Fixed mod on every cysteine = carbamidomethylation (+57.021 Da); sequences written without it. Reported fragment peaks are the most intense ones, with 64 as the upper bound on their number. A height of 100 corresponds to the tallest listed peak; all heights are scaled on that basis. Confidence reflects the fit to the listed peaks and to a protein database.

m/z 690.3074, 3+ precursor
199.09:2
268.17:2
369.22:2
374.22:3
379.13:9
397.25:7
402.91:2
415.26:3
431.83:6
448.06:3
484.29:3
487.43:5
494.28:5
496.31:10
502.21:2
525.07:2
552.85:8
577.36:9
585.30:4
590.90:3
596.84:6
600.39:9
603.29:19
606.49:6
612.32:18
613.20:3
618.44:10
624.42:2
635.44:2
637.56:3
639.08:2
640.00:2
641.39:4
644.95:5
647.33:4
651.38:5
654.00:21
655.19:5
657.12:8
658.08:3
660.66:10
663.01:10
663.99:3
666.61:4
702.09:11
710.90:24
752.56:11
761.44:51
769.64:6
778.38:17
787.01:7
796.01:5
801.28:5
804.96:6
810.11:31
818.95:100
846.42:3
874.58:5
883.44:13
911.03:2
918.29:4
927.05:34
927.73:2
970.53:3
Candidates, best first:
* ESSES[+27.9949]TNTTIEDEDTKVR - likely, 75%
* ESSEST[+27.9949]NTTIEDEDTKVR - unlikely, 15%
Observed mass: 2067.900 Da
Fragment matches, taking the likeliest candidate:
618.44,y5
496.31,y8++
552.85,y9++
603.29,y10++
654.00,y11++
710.90,y12++
761.44,y13++
818.95,y14++
883.44,y15++
927.05,y16++
970.53,y17++
600.39,y5-H2O
702.09,y12-H2O++
752.56,y13-H2O++
810.11,y14-H2O++
199.09,b2-H2O

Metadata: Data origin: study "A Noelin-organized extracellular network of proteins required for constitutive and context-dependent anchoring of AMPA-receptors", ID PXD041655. Organisms in this study: Mus musculus and Rattus norvegicus. Experimental condition: method: Orbitrap Elite, nanoLC-MS/MS, CID top-10, positive; genotype: wild type; treatment: affinity purification with anti-GluA1-4 antibody mix. Digestion: trypsin. Precursors were fragmented using CID. MS2 resolution: low (0.5 m/z tolerance).